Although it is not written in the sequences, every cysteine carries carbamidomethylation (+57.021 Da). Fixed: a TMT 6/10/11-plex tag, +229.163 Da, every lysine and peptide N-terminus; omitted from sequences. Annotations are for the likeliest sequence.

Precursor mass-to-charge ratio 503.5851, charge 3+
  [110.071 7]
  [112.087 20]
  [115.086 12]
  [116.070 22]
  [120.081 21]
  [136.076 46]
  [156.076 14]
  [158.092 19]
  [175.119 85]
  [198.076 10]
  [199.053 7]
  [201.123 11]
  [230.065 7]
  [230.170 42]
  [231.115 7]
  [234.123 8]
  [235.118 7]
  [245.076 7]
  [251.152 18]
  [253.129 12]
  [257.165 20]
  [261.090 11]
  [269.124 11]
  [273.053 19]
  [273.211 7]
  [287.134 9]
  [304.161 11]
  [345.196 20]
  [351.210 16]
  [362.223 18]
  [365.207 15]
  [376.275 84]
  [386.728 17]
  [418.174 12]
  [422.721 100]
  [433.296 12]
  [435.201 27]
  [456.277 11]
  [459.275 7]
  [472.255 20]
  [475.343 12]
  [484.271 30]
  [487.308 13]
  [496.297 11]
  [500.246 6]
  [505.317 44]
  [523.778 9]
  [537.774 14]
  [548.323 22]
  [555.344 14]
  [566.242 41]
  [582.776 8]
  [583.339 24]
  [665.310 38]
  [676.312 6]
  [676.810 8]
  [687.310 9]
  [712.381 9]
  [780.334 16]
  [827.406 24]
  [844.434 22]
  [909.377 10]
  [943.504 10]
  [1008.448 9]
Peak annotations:
175.119: y1 +R
304.161: y2 +E
435.201: y3 +M
566.242: y4 +M
665.310: y5 +V
780.334: y6 +D
909.377: y7 +E
1008.448: y8 +V
582.776: y9^2+ +R
345.196: b1 +D
251.152: b2^2+ +R
365.207: b4^2+ +VE
844.434: b5 +D
422.721: b5^2+
943.504: b6 +V
472.255: b6^2+
537.774: b7^2+ +M
158.092: y1-NH3
287.134: y2-NH3
418.174: y3-NH3
484.271: b2-NH3
583.339: b3-NH3
712.381: b4-NH3
827.406: b5-NH3
231.115: internal VM
245.076: internal ED
261.090: internal ME
500.246: internal RVED
112.087: immonium R-NH3
230.170: cleaved tag
Assignment: DRVEDVMMER
Confidence: 0.99
Molecular formula: C58[13C]4H106N17[15N]O21S2
Precursor mass error: +0.6 ppm
Share of listed intensity explained: 55%
From protein: Laminin subunit beta-1 (LAMB1, P07942)
Taxon: Homo sapiens
Precursor neutral mass: 1507.733 Da

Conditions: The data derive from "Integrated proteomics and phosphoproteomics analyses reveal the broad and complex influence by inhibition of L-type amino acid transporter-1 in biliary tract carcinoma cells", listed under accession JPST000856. The sample was sourced from Homo sapiens. The sample: strain: KKU-213; material: biliary tract cancer cells; extract: whole proteome. Enzyme: trypsin. Instrument: Q Exactive.